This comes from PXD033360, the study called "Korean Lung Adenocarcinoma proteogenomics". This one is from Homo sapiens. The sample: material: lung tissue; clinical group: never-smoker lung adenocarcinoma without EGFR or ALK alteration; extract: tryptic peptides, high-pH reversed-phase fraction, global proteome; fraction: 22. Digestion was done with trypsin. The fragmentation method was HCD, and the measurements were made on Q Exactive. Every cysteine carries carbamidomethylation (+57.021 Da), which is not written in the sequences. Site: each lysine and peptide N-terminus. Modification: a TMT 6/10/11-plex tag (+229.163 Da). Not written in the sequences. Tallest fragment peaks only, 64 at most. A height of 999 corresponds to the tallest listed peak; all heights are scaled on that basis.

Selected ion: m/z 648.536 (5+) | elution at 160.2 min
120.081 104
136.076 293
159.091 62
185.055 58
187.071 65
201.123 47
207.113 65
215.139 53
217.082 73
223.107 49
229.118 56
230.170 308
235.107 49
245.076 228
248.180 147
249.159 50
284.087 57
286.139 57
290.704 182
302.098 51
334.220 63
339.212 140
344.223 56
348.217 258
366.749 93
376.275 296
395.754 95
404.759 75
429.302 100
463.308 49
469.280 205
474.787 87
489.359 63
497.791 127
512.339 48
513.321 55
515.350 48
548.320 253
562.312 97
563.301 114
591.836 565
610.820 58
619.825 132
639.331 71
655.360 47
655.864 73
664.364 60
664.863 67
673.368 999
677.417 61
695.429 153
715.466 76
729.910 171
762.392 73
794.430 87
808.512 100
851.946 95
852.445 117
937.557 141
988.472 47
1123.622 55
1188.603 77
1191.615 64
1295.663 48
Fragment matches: immonium F (120.081), immonium Y (136.076), int(EG) (187.071), int(IS) (201.123), int(SF-CO) (207.113), int(SE) (217.082), int(LD) (229.118), tag ion (230.170), int(SF) (235.107), int(ED) (245.076), int(GED-H2O) (284.087), int(DGL) (286.139), int(GED) (302.098), y4^2+ (366.749), y1 (376.275), y6^2+ (474.787), y2-NH3 (515.350), y7^2+ (548.320), y8^2+ (591.836), y9-H2O^2+ (664.364), y9-H2O^2+ M+1 (664.863), y9^2+ (673.368), y4-NH3 (715.466), y10^2+ (729.910), y11^2+ (794.430), y12^2+ (851.946), y12^2+ M+1 (852.445)
Ranking: {"M[+15.9949]VM[+15.9949]ISLEGEDGLDEIYSFSESLRK": 0.90}
Modified residues: oxidation on M1 and oxidation on M3
Molecular formula: C135[13C]8H230N30[15N]2O48S2
Cleavages seen: 9 of 23
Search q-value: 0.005
Taxon: Homo sapiens